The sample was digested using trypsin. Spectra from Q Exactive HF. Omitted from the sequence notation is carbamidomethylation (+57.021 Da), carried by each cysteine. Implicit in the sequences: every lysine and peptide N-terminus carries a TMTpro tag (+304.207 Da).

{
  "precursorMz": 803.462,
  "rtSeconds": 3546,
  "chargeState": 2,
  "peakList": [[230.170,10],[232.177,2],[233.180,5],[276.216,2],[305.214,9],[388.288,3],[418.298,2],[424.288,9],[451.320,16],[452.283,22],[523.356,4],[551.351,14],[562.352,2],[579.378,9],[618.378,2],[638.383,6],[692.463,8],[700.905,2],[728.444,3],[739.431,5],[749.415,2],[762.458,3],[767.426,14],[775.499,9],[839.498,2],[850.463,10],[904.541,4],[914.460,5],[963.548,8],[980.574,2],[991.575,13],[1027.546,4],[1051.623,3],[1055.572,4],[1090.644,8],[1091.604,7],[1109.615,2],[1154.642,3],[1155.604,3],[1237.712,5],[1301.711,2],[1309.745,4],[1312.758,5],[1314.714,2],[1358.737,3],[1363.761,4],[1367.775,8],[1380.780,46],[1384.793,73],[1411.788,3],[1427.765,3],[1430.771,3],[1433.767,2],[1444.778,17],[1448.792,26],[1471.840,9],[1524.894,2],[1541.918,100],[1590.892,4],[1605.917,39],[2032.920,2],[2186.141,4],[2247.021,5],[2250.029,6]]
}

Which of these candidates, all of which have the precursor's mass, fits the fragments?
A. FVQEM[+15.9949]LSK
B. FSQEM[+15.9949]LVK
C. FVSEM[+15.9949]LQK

C - FVSEM[+15.9949]LQK.

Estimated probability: 0.99
Annotated peaks: 451.320 [y1], 579.378 [y2], 692.463 [y3], 839.498 [y4], 1055.572 [y6], 1154.642 [y7], 452.283 [b1], 551.351 [b2], 638.383 [b3], 767.426 [b4], 914.460 [b5], 1027.546 [b6], 1155.604 [b7], 562.352 [y2-NH3], 775.499 [y4-CH4SO], 904.541 [y5-CH4SO], 991.575 [y6-CH4SO], 1090.644 [y7-CH4SO], 749.415 [b4-H2O], 850.463 [b5-CH4SO], 963.548 [b6-CH4SO], 1091.604 [b7-CH4SO], 424.288 [a1], 523.356 [a2], 739.431 [a4], 1605.917 [parent], 305.214 [tag ion]